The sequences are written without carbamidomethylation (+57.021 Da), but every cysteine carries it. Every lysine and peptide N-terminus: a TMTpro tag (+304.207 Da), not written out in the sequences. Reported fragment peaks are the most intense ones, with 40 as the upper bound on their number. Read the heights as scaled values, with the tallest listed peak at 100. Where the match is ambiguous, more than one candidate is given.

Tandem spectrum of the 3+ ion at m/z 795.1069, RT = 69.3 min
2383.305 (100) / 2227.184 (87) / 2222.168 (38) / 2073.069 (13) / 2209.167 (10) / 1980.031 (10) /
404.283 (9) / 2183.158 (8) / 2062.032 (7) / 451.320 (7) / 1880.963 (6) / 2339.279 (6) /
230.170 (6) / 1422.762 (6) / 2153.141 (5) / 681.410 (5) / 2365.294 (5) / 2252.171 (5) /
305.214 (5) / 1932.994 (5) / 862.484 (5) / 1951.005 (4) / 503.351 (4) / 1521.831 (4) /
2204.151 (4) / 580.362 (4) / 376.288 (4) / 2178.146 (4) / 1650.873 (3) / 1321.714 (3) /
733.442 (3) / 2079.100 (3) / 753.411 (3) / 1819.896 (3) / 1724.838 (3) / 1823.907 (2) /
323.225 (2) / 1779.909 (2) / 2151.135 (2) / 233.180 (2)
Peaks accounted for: none made
Proposed sequence: unidentified

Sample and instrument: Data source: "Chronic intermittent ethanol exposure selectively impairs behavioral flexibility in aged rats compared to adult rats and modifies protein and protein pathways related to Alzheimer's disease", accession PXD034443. Organism(s): Rattus norvegicus. Experimental condition: material: hippocampus; time: young adult (8 weeks old at start); tmt mix: ethanol gavage and water gavage rats; fraction: 20. Enzyme used for proteolysis: trypsin. Instrument used: Q Exactive HF.